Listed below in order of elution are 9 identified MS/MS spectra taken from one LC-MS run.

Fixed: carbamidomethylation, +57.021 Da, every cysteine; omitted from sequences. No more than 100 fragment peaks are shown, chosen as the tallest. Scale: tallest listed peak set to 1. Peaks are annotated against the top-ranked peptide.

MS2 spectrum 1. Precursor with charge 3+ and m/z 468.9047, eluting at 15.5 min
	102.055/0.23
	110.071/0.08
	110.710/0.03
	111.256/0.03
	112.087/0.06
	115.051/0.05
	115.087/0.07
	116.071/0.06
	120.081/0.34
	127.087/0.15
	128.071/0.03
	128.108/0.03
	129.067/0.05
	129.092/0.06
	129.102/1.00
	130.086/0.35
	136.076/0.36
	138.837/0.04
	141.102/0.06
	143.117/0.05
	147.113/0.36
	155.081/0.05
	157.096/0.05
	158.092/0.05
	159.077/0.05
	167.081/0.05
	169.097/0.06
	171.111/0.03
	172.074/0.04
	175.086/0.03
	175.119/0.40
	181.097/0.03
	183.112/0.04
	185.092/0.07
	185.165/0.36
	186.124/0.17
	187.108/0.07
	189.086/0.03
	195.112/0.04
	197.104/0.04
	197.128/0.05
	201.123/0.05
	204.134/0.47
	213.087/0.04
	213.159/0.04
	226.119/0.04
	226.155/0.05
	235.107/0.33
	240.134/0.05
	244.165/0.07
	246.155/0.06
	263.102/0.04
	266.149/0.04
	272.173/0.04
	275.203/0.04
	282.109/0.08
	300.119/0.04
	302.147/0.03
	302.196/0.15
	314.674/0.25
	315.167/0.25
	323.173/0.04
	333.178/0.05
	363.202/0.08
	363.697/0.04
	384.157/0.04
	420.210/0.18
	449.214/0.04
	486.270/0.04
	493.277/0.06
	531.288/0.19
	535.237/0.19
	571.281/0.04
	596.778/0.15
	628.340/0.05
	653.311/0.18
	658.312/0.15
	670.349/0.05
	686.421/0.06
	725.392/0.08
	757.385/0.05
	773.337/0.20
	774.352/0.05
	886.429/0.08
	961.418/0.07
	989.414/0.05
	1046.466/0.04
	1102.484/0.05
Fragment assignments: {"147.113": "y1 +K", "204.134": "y2 +G", "333.178": "y3 +E", "420.210": "y4 +S", "535.237": "y5 +D", "596.778": "y11++", "653.311": "y12++ +L", "213.159": "b2 +VL", "670.349": "b6", "757.385": "b7 +S", "129.102": "y1-H2O", "130.086": "y1-NH3", "186.124": "y2-H2O", "187.108": "y2-NH3", "315.167": "y3-H2O", "961.418": "y9-H2O", "185.165": "a2", "102.055": "immonium E", "112.087": "immonium R-NH3"}
Shortlist:
- VLGREDSIDSEGK (confident)
Modifications: none | Backbone bonds with an ion: 9 of 12 | Species: Phaeodactylum tricornutum | Measured neutral mass: 1403.692 Da | Order not fixed by the main ion series: G3-D6

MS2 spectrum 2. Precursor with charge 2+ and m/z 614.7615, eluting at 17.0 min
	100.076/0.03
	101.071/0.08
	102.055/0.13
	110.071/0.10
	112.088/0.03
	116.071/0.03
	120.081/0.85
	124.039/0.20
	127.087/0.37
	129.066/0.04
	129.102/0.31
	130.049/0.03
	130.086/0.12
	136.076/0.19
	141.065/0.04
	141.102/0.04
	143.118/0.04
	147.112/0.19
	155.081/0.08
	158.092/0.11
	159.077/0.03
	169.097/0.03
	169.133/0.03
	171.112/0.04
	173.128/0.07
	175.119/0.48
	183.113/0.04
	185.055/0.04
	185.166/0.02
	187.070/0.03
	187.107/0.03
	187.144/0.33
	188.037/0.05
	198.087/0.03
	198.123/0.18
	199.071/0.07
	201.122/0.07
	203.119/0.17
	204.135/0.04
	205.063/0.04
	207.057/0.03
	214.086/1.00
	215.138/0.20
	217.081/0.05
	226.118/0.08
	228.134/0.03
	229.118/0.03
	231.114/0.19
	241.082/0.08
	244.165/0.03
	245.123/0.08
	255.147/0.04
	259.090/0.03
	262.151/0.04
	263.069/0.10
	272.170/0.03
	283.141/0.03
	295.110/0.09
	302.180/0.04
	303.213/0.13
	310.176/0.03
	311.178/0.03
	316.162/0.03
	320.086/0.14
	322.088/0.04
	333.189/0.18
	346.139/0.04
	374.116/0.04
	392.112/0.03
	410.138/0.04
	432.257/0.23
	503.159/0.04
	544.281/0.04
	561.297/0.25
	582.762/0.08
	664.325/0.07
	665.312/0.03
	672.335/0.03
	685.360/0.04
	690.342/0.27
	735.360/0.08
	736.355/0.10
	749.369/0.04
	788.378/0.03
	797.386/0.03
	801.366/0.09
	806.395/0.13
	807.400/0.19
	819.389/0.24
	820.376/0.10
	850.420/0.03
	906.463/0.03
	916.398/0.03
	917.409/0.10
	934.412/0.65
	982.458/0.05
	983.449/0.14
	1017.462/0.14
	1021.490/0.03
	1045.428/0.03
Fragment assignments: {"175.119": "y1 +R", "262.151": "y2 +S", "333.189": "y3 +A", "432.257": "y4 +V", "561.297": "y5 +E", "690.342": "y6 +E", "819.389": "y7 +E", "934.412": "y8 +D", "295.110": "b2 +FM(ox)", "410.138": "b3 +D", "158.092": "y1-NH3", "245.123": "y2-NH3", "316.162": "y3-NH3", "672.335": "y6-H2O", "916.398": "y8-H2O", "231.114": "b2-CH4SO", "346.139": "b3-CH4SO", "582.762": "precursor-CH4SO++", "374.116": "internal DEE", "392.112": "internal M(ox)DE", "503.159": "internal DEEE", "102.055": "immonium E", "112.088": "immonium R-NH3", "120.081": "immonium F"}
Shortlist:
- FM(ox)DEEEVASR (confident)
Modifications: oxidation on M2 | Backbone bonds with an ion: 8 of 9 | Species: Phaeodactylum tricornutum | Measured neutral mass: 1227.508 Da | Order not fixed by the main ion series: F1-M2

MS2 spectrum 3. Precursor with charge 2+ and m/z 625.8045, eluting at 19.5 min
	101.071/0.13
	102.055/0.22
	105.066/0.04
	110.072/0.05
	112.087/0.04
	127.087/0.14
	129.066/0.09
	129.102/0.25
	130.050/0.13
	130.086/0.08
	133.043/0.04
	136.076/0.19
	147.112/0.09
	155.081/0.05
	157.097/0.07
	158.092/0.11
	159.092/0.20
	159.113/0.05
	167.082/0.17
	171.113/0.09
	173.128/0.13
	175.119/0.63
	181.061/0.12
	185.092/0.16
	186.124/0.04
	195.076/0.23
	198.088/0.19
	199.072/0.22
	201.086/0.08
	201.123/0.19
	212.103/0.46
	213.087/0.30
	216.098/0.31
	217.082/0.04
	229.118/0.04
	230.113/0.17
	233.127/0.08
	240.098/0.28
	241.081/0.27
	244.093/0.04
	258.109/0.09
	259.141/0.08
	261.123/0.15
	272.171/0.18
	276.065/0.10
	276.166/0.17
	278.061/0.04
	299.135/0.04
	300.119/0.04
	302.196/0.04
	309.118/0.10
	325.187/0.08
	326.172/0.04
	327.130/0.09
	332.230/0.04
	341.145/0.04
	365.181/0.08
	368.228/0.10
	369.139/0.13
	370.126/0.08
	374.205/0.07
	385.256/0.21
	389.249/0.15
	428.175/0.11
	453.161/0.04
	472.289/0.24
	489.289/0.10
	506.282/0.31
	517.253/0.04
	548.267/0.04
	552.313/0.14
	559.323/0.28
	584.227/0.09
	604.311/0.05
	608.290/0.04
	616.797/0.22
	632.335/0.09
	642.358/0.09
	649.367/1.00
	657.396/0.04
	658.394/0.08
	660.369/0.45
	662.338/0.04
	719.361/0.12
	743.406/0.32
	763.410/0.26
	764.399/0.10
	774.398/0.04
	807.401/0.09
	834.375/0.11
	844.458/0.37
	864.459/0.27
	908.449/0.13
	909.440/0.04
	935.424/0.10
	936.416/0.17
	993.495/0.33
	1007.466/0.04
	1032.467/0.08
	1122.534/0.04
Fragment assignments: {"175.119": "y1 +R", "276.166": "y2 +T", "389.249": "y3 +I", "552.313": "y4 +Y", "649.367": "y5 +P", "325.187": "y5++", "763.410": "y6 +N", "864.459": "y7 +T", "993.495": "y8 +E", "1122.534": "y9 +E", "258.109": "b2 +QE", "158.092": "y1-NH3", "259.141": "y2-NH3", "632.335": "y5-NH3", "240.098": "b2-H2O", "241.081": "b2-NH3", "369.139": "b3-H2O", "370.126": "b3-NH3", "584.227": "b5-H2O", "101.071": "a1", "230.113": "a2", "616.797": "precursor-H2O++", "374.205": "internal PYI", "102.055": "immonium E", "112.087": "immonium R-NH3", "136.076": "immonium Y"}
Shortlist:
- QEETNPYITR (confident)
Modifications: none | Backbone bonds with an ion: 9 of 9 | Species: Phaeodactylum tricornutum | Measured neutral mass: 1249.594 Da | Order not fixed by the main ion series: none

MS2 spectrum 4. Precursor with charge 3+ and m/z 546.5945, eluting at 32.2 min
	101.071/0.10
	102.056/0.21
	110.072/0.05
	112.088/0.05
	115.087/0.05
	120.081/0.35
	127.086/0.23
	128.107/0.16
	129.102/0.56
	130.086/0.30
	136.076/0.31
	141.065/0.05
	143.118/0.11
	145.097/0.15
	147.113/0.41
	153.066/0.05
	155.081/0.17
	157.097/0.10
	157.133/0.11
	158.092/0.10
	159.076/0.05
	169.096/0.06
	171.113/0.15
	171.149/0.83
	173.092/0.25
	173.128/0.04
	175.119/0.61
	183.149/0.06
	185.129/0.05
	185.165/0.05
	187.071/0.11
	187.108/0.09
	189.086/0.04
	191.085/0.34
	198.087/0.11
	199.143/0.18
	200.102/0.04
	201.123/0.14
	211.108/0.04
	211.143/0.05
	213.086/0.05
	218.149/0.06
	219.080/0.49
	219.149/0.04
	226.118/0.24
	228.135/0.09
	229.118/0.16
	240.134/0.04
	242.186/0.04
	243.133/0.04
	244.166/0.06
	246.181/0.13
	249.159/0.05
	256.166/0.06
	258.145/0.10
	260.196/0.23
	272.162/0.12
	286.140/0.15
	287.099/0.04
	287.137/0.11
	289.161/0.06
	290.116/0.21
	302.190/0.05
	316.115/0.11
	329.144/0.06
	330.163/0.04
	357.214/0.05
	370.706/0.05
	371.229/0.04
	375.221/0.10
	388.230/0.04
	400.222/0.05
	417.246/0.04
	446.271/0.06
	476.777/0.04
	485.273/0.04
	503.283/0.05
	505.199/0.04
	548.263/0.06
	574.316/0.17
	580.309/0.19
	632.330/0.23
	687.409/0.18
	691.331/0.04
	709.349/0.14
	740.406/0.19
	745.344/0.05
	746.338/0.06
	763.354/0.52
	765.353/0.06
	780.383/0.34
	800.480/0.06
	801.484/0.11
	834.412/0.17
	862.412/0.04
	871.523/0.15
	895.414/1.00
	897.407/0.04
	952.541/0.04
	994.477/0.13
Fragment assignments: {"175.119": "y1 +R", "289.161": "y2 +N", "388.230": "y3 +V", "548.263": "y4 +C", "763.354": "y7 +GGT", "862.412": "y8 +V", "173.092": "b2 +TA", "272.162": "b3 +V", "158.092": "y1-NH3", "745.344": "y7-H2O", "746.338": "y7-NH3", "155.081": "b2-H2O", "145.097": "a2", "244.166": "a3", "112.088": "immonium R-NH3", "120.081": "immonium F"}
Shortlist:
- TAVFAGNDVGGTCVNR (confident)
Modifications: only the fixed ones | Backbone bonds with an ion: 8 of 15 | Species: Phaeodactylum tricornutum | Measured neutral mass: 1636.762 Da | Order not fixed by the main ion series: T1-A2, F4-D8, G10-T12

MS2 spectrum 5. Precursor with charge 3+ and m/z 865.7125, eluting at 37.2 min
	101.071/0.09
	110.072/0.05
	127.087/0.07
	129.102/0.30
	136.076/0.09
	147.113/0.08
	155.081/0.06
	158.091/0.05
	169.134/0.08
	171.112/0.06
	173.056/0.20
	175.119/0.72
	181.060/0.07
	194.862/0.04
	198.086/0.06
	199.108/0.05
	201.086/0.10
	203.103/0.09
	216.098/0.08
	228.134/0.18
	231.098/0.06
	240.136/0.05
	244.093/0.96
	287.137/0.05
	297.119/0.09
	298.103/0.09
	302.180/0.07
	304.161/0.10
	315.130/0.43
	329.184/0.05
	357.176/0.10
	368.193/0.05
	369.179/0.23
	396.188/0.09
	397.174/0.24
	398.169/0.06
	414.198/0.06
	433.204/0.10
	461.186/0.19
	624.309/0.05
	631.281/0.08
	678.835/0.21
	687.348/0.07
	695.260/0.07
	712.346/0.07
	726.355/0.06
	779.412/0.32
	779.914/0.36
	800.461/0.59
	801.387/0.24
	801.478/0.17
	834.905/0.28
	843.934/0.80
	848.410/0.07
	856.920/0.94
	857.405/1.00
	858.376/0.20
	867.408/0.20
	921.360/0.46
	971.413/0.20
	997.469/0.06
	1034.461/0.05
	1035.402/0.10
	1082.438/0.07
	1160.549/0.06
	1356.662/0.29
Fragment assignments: {"175.119": "y1 +R", "304.161": "y2 +E", "433.204": "y3 +E", "695.260": "y5 +M(ox)D", "921.360": "y7 +PE", "461.186": "y7++", "1035.402": "y8 +N", "244.093": "b2 +QD", "315.130": "b3 +A", "414.198": "b4 +V", "158.091": "y1-NH3", "297.119": "b3-H2O", "298.103": "b3-NH3", "396.188": "b4-H2O", "397.174": "b4-NH3", "101.071": "a1", "216.098": "a2", "287.137": "a3"}
Shortlist:
- QDAVLNLKDESM(ox)AENPEM(ox)DEER (probable)
Modifications: oxidation on M12 and oxidation on M18 | Backbone bonds with an ion: 9 of 21 | Species: Phaeodactylum tricornutum | Measured neutral mass: 2594.116 Da | Order not fixed by the main ion series: Q1-D2, L5-E14, P16-E17, M18-D19

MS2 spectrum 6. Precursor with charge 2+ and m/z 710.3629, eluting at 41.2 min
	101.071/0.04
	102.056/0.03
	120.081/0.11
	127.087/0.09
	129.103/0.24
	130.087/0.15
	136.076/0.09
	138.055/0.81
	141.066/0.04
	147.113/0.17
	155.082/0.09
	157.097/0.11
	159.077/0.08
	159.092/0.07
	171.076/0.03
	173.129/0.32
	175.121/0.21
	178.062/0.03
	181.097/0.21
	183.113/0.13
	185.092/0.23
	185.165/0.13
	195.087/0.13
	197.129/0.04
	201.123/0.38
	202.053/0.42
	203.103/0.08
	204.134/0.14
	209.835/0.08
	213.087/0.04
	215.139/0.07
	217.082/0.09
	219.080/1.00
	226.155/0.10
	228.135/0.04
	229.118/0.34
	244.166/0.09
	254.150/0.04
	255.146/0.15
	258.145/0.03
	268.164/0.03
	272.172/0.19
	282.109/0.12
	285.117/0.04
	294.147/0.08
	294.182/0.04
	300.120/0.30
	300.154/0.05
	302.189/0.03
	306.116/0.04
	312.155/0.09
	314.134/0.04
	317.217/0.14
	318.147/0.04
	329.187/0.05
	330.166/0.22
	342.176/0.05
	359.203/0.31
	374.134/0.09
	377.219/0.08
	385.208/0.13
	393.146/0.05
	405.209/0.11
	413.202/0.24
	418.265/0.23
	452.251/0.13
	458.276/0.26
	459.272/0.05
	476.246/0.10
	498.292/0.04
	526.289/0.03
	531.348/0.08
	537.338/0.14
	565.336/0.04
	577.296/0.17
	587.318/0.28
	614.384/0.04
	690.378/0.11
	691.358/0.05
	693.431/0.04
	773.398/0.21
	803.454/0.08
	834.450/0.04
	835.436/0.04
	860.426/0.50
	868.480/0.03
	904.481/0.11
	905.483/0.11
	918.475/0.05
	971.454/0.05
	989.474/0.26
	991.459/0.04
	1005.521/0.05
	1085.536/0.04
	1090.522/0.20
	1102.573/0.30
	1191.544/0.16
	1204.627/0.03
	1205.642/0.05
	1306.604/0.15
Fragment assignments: {"147.113": "y1 +K", "204.134": "y2 +G", "405.209": "y4 +SN", "476.246": "y5 +A", "577.296": "y6 +T", "690.378": "y7 +L", "1005.521": "y10 +SDI", "1102.573": "y11 +P", "219.080": "b2 +AM(ox)", "318.147": "b3 +V", "129.103": "y1-H2O", "130.087": "y1-NH3", "155.082": "b2-CH4SO", "254.150": "b3-CH4SO"}
Shortlist:
- AM(ox)VPSDILTASNGK (confident)
Modifications: oxidation on M2 | Backbone bonds with an ion: 9 of 13 | Species: Phaeodactylum tricornutum | Measured neutral mass: 1418.711 Da | Order not fixed by the main ion series: A1-M2, S5-I7, S11-N12

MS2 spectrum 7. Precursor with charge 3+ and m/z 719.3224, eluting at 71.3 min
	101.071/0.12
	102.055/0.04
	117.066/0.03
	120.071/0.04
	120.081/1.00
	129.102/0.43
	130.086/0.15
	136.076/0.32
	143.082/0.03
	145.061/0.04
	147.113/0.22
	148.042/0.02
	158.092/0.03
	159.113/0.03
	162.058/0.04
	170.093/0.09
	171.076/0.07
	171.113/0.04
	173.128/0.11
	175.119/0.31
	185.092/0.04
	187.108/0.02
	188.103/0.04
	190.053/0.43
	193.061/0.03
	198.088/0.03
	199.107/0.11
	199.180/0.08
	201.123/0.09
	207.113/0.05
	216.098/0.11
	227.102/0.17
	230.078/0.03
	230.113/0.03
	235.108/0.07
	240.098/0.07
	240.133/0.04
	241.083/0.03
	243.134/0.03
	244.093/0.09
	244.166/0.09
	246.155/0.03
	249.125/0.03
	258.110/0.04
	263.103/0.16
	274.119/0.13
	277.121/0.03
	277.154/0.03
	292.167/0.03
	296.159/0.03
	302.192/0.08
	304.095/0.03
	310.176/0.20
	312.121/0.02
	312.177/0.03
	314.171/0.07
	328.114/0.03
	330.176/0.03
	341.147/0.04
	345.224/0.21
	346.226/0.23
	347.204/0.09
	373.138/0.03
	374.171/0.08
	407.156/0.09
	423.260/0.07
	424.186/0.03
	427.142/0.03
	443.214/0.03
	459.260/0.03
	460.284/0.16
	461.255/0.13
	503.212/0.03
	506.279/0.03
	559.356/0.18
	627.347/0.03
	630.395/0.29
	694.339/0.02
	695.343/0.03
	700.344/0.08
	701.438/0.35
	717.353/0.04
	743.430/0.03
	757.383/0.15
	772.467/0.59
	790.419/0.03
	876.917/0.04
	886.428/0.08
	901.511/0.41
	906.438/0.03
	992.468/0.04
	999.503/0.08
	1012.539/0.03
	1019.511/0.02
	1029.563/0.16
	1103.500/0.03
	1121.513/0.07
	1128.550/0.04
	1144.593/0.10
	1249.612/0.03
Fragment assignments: {"147.113": "y1 +K", "310.176": "y2 +Y", "423.260": "y3 +I", "627.347": "y5 +GF", "790.419": "y6 +Y", "992.468": "y8 +SD", "1121.513": "y9 +E", "1249.612": "y10 +K", "190.053": "b1 +(ac)-M(ox)", "304.095": "b2 +N", "129.102": "y1-H2O", "130.086": "y1-NH3", "292.167": "y2-H2O", "277.154": "y4-NH3++", "1103.500": "y9-H2O", "240.098": "b2-CH4SO", "341.147": "b3-CH4SO", "162.058": "a1", "374.171": "internal PEF", "503.212": "internal PEFE", "102.055": "immonium E", "120.081": "immonium F", "136.076": "immonium Y"}
Shortlist:
- (ac)-M(ox)NTPEFEKESDYGFIYK (confident)
Modifications: acetylation on the N-terminus and oxidation on M1 | Backbone bonds with an ion: 10 of 16 | Species: Phaeodactylum tricornutum | Measured neutral mass: 2154.945 Da | Order not fixed by the main ion series: T3-E7, S10-D11, G13-F14

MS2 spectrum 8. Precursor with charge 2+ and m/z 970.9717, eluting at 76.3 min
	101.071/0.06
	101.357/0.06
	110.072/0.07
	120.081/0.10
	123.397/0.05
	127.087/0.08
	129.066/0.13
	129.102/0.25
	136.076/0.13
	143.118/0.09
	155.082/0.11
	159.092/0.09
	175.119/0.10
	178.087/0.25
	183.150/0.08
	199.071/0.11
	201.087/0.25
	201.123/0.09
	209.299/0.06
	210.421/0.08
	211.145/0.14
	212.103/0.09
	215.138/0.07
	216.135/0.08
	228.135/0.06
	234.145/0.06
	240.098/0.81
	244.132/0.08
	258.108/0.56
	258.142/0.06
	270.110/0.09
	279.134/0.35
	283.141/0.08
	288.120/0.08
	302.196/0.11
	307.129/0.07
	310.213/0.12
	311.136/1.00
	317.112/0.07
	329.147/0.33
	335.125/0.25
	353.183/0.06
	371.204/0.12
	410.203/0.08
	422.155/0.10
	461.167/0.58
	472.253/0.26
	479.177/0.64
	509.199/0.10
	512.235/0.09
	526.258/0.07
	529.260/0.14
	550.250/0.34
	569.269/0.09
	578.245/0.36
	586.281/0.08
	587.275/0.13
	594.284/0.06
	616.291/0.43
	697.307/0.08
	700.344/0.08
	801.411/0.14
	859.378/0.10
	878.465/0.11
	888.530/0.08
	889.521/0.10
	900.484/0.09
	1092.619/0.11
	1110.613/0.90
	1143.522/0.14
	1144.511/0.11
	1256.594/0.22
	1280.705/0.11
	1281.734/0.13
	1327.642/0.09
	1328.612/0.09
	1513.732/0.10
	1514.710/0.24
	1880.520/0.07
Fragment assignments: {"175.119": "y1 +R", "529.260": "y4 +PPC", "616.291": "y5 +S", "859.378": "y8 +AGD", "1143.522": "y11 +GNI", "1256.594": "y12 +L", "1327.642": "y13 +A", "1513.732": "y14 +W", "258.108": "b2 +EQ", "329.147": "b3 +A", "512.235": "y4-NH3", "240.098": "b2-H2O", "311.136": "b3-H2O", "410.203": "b4-H2O", "101.071": "immonium Q", "159.092": "immonium W"}
Shortlist:
- EQAVWALGNIAGDSPPCR (confident)
Modifications: only the fixed ones | Backbone bonds with an ion: 10 of 17 | Species: Phaeodactylum tricornutum | Measured neutral mass: 1939.929 Da | Order not fixed by the main ion series: E1-Q2, G8-I10, A11-D13, P15-C17

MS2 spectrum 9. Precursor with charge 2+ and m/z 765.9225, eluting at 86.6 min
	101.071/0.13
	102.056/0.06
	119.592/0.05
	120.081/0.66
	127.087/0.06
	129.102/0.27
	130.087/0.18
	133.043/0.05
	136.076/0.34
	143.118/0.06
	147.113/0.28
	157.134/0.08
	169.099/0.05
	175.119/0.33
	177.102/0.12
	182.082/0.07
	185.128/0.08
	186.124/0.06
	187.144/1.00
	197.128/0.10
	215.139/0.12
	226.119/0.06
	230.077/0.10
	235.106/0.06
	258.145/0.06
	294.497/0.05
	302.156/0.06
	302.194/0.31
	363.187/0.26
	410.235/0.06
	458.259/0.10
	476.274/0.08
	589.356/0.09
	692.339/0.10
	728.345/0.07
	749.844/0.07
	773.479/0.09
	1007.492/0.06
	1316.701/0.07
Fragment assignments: {"147.113": "y1 +K", "363.187": "y3 +SE", "476.274": "y4 +L", "589.356": "y5 +L", "773.479": "y7 +AI", "1316.701": "y12", "215.139": "b2 +TI", "129.102": "y1-H2O", "130.087": "y1-NH3", "258.145": "y2-H2O", "458.259": "y4-H2O", "197.128": "b2-H2O", "187.144": "a2", "157.134": "internal IA-CO", "185.128": "internal IA", "230.077": "internal ND", "102.056": "immonium E"}
Shortlist:
- TINDNSIAILLSEK (probable)
Modifications: none | Backbone bonds with an ion: 6 of 13 | Species: Phaeodactylum tricornutum | Measured neutral mass: 1529.830 Da | Order not fixed by the main ion series: T1-I2, N3-I7, A8-I9, S12-E13

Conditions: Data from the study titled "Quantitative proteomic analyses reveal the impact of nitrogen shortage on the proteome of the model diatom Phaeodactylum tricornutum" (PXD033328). The analysed material came from Phaeodactylum tricornutum. The study provides a reference proteome of the model diatom Phaeodactylum tricornutum under nitrogen shortage. Cells were grown for 7 days in triplicate flasks in nitrogen-rich (10N10P) or nitrate-free (00N10P) artificial seawater medium, and proteomes were compared by label-free quantitative proteomics. Sample details: strain: Pt1 CCMP2561; material: cells; time: 7 days. For digestion, trypsin was used. The instrument in this experiment was Q Exactive HF; ions were fragmented by HCD.